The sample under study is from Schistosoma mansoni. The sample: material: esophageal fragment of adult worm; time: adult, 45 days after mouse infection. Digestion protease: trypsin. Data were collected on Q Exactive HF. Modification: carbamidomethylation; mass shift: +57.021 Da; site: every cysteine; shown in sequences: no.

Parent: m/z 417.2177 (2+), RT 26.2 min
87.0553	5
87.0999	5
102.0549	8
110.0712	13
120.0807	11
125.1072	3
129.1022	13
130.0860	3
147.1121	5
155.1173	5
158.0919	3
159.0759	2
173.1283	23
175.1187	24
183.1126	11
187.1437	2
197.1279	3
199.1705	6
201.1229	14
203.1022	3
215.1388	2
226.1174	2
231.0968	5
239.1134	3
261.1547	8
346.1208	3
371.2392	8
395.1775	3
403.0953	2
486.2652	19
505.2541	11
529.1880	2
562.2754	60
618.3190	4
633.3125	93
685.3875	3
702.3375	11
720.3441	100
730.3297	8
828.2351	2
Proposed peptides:
1. LSAGGCLR (near certain)
Chemical formula: C33H60N12O11S | Intensity explained: 69% | Backbone bonds with an ion: 5 of 7 | Source protein: LLGL domain-containing protein (A0A5K4F378) | Location: 585-592 | Taxon: Schistosoma mansoni | Neutral mass: 832.421 Da
Annotation: 720.3441 y7, 633.3125 y6, 562.2754 y5, 175.1187 y1, 173.1283 a2, 201.1229 b2, 183.1126 b2-H2O, 505.2541 y4, 702.3375 y7-H2O, 158.0919 y1-NH3, 159.0759 int. SA